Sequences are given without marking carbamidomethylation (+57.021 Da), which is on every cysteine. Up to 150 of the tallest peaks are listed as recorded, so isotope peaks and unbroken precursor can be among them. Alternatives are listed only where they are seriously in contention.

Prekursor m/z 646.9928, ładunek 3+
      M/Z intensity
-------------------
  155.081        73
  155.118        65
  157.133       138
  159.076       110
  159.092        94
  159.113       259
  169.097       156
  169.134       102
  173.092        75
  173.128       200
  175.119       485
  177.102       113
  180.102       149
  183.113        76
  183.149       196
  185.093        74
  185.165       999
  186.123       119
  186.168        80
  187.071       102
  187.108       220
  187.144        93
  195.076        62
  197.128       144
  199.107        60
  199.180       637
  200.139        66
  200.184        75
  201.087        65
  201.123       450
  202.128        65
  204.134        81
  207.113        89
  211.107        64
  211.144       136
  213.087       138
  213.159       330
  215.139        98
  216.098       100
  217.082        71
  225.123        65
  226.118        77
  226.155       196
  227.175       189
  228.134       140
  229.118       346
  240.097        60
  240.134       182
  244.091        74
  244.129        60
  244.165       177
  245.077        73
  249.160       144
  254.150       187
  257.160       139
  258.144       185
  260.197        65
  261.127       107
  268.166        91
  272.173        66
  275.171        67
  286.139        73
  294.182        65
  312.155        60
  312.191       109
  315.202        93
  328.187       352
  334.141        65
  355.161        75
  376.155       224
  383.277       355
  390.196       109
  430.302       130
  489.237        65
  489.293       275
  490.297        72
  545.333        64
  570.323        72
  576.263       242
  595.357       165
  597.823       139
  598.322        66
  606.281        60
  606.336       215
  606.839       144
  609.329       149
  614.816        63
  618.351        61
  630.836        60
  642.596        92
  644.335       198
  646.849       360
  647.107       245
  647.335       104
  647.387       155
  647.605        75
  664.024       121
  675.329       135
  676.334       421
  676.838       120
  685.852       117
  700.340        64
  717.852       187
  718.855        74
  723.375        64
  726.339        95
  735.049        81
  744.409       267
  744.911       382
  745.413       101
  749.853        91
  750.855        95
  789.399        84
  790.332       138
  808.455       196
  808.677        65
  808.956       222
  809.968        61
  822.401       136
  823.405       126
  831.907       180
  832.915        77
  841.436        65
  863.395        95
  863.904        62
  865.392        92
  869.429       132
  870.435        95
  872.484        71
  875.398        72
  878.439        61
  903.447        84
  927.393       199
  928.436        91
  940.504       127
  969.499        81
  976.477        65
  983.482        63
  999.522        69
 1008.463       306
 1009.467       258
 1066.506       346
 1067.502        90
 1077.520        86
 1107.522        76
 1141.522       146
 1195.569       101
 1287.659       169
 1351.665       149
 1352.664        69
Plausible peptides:
1. VLDIM(+15.99)PLTLHACM(+15.99)HQK, 90%
Modified residues: oxidation on M5 and oxidation on M13
Calculated monoisotopic mass: 1937.9525 Da
Precursor mass error: +2.1 ppm
Matched intensity: 21%
Protein's organism: Homo sapiens
Assignments: 185.17 is a2, 186.17 is a2 isotope, 213.16 is b2, 257.16 is y2-H2O, 258.14 is y2-NH3, 275.17 is y2, 328.19 is b3, 644.34 is y11-CH4SO²⁺, 676.33 is y11²⁺, 676.84 is y11²⁺ isotope, 717.85 is y12-CH4SO²⁺, 726.34 is y6-CH4SO, 749.85 is y12²⁺, 790.33 is y6, 863.40 is y7-CH4SO, 927.39 is y7, 976.48 is y8-CH4SO, 1077.52 is y9-CH4SO, 1141.52 is y9, 1287.66 is y11-CH4SO, 1351.67 is y11, 1352.66 is y11 isotope
Apparently also in the isolation window: VSVGEFVGEGEGK (2+), giving 187.11 is b2, 204.13 is y2, 390.20 is y4, 576.26 is y6, 675.33 is y7, 822.40 is y8, 1008.46 is y10

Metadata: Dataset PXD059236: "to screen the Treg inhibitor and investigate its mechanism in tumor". The sample originates from Homo sapiens. Recorded for this sample: strain: HEK293T expressing RUNX1-Clu-Myc; genotype: overexpression of RUNX1-Clu-Myc; treatment: MG132 then Lanatoside C; dose: MG132 5 µM; time: MG132 1 h, then Lanatoside C 6 h. Digested with trypsin. These are HCD spectra acquired on Orbitrap Fusion Lumos.